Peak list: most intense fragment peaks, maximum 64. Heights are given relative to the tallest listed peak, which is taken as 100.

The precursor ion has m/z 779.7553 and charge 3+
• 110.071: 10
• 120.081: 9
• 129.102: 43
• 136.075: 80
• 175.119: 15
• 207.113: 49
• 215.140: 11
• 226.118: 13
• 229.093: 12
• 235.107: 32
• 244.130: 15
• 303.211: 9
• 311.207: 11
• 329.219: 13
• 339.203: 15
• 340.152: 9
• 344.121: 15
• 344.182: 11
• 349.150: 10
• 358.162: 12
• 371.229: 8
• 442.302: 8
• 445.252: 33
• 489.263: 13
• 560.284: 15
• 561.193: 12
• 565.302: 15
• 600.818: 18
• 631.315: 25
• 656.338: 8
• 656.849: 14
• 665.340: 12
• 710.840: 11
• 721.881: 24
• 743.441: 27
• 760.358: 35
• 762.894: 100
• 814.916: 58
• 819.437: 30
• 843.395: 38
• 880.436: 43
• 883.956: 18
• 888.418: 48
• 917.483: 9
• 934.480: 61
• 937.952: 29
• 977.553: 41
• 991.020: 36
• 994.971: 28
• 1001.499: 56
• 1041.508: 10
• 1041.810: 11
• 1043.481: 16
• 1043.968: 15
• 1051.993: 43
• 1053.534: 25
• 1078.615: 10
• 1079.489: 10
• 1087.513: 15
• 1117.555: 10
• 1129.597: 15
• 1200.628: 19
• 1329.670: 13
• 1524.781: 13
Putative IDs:
  VGSILTELPDSFTPHPTLEKR (confident, 99%)
Modifications: none; Molecular formula: C105H169N27O33; Precursor error: +2.8 ppm; Intensity explained: 33%; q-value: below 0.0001; Source protein: oxoglutarate dehydrogenase (succinyl-transferring) (Amuc_1693, B2UM67); Precursor neutral mass: 2336.244 Da
Identified fragments: 175.119 [y1] | 303.211 [y2] | 743.441 [y6] | 977.553 [y8] | 656.849 [y11++] | 1524.781 [y13] | 762.894 [y13++] | 819.437 [y14++] | 883.956 [y15++] | 934.480 [y16++] | 991.020 [y17++] | 244.130 [b3] | 226.118 [b3-H2O] | 339.203 [b4-H2O] | 129.102 [a2] | 344.182 [int LTE] | 371.229 [int LEK] | 110.071 [imm. H] | 120.081 [imm. F]
Probable second peptide in the scan: YANNDMADLEAKLQEADAAGAR, 3+, precursor 779.70. Ions: 235.107 [b2] | 349.150 [b3] | 445.252 [y5] | 631.315 [y7] | 760.358 [y8] | 888.418 [y9] | 1001.499 [y10] | 1129.597 [y11] | 1200.628 [y12] | 1329.670 [y13]

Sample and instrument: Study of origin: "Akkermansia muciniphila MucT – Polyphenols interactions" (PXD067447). Species: Akkermansia muciniphila ATCC BAA-835. Protein digestion was performed with trypsin. Instrument: Orbitrap Exploris 480, HCD.